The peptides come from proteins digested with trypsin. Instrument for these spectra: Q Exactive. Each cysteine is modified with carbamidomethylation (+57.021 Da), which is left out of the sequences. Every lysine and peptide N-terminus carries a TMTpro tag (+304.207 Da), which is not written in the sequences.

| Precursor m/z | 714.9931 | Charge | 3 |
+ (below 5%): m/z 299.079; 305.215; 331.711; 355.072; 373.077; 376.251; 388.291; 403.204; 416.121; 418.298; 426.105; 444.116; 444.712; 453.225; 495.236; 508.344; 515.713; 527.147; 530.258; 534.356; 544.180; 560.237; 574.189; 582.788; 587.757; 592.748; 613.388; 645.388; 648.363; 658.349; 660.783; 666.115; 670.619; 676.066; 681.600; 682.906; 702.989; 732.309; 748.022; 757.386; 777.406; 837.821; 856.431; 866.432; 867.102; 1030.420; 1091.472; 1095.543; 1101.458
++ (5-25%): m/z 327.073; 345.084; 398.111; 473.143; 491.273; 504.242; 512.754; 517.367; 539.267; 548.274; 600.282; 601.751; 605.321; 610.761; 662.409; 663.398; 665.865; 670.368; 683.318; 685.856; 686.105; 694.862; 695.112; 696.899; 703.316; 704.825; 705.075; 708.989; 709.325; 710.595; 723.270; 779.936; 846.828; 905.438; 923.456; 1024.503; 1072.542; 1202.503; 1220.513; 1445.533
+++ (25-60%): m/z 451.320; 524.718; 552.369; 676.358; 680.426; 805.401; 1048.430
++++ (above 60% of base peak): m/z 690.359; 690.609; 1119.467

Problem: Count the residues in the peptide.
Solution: Number of residues: 13.

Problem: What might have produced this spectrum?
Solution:
#1 ADGGAEY[Phospho]ATY[Phospho]QTK: firm, 99%

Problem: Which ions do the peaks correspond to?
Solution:
b8: 1119.467
b6: 805.401
b7: 1048.430
y2: 552.369
y3: 680.426
y1: 451.320
b5: 676.358
y4: 923.456
b9-H2O: 1202.503
y5^2: 512.754
precursor-H2O^3 isotope: 709.325
y3-H2O: 662.409
y5: 1024.503
int. TY[Phospho]: 345.084
b4: 605.321
y5-NH3^2: 504.242
y6-H2O^2: 539.267
int. Y[Phospho]AT-H2O: 398.111
y3-NH3: 663.398
int. TY[Phospho]Q: 473.143
y6^2: 548.274
b9: 1220.513
precursor-H2O^3: 708.989
b10-H2O: 1445.533
y4-H2O: 905.438
int. TY[Phospho]-H2O: 327.073
y4-H2O^2: 453.225
int. EY[Phospho]-H2O: 355.072
y3-H2O^2: 331.711
int. EY[Phospho]: 373.077
y2-H2O: 534.356
a8: 1091.472
a6: 777.406
y6: 1095.543
b7-H2O: 1030.420
b1: 376.251
b8-H2O: 1101.458
int. AEY[Phospho]: 444.116
y7-H2O^2: 660.783
a5: 648.363
int. ATY[Phospho]Q: 544.180
int. Y[Phospho]AT: 416.121
intact tag: 305.215
b5-H2O: 658.349
int. AEY[Phospho]-H2O: 426.105
int. TY[Phospho]QT: 574.189

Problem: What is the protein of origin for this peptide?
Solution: Isoform B of Membrane cofactor protein (CD46, P15529-2), residues 378 to 390 (shared; other genes: 1).